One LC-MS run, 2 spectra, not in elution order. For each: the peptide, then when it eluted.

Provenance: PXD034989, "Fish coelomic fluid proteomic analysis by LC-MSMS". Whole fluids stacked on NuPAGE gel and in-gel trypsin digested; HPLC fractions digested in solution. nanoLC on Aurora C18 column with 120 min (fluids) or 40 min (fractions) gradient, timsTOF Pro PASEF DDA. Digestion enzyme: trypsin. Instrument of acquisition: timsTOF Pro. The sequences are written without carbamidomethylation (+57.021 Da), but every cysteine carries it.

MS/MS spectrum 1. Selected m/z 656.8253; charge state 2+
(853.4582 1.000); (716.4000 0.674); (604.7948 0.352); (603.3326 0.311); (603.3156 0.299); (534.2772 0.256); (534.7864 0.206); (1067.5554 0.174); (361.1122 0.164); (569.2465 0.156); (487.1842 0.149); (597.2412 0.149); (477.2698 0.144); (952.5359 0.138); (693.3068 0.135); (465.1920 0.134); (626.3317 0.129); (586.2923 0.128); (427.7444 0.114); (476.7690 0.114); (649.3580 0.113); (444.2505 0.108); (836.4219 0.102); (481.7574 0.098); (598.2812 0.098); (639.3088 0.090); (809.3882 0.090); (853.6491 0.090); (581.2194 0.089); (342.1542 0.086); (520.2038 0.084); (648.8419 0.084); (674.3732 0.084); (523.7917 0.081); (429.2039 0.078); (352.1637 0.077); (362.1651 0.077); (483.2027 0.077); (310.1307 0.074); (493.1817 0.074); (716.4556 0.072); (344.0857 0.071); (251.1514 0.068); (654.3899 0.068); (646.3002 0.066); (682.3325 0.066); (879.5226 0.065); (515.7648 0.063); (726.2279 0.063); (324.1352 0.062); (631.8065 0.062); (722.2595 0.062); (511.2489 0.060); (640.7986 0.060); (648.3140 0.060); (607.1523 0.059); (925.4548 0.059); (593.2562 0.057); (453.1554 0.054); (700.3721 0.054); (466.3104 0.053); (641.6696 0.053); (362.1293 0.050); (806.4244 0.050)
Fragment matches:
b3-NH3: 344.09
b3: 361.11
internal VQNS: 429.20
y8 2+: 476.77
y9 2+: 534.28
a5: 569.25
y5-NH3: 586.29
b5: 597.24
y5: 603.32
prec-NH3 2+: 648.31
b6-NH3: 693.31
y6: 716.40
b7: 809.39
y7-NH3: 836.42
y7: 853.46
y8: 952.54
y9: 1067.56
Possible sequences:
1. NMDVHLVQNSR	very strong
RT: 23.9 min

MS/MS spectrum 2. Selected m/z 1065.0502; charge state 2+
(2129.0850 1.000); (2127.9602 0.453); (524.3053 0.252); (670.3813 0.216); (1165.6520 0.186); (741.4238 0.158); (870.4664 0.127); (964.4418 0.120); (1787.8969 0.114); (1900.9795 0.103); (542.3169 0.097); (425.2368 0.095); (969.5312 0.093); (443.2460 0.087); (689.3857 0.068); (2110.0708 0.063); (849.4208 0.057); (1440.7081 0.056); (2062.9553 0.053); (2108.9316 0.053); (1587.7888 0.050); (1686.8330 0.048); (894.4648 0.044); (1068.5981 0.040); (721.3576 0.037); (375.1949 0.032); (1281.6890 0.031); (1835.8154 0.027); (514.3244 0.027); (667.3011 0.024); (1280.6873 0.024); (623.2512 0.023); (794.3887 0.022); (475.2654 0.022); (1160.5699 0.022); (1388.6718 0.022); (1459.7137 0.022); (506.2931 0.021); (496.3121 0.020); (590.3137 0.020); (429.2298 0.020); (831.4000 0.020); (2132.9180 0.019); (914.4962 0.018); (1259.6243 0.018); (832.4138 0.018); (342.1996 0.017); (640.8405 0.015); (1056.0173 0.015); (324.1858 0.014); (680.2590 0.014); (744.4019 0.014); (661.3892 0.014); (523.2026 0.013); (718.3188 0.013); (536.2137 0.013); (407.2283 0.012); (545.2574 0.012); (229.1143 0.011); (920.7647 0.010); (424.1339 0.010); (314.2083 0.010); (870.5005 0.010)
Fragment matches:
b2: 229.11
a3: 314.21
b3-H2O: 324.19
b3: 342.20
y3: 375.19
b4-H2O: 425.24
b4: 443.25
a5: 514.32
b5-H2O: 524.31
b5: 542.32
y12 2+: 640.84
a6: 661.39
y6: 670.38
b6: 689.39
y7: 741.42
y14 2+: 794.39
b7-H2O: 831.40
b7: 849.42
y8: 870.47
y16 2+: 894.46
b8: 964.44
y9: 969.53
y10: 1068.60
b10: 1160.57
y11: 1165.65
b11: 1259.62
y12: 1280.69
y12 iso1: 1281.69
b12: 1388.67
y13: 1440.71
b13: 1459.71
y14: 1587.79
y15: 1686.83
y16: 1787.90
y17: 1900.98
prec: 2129.09
Possible sequences:
1. EVLTVFCDPVVEAPVVAER	very strong
RT: 84.7 min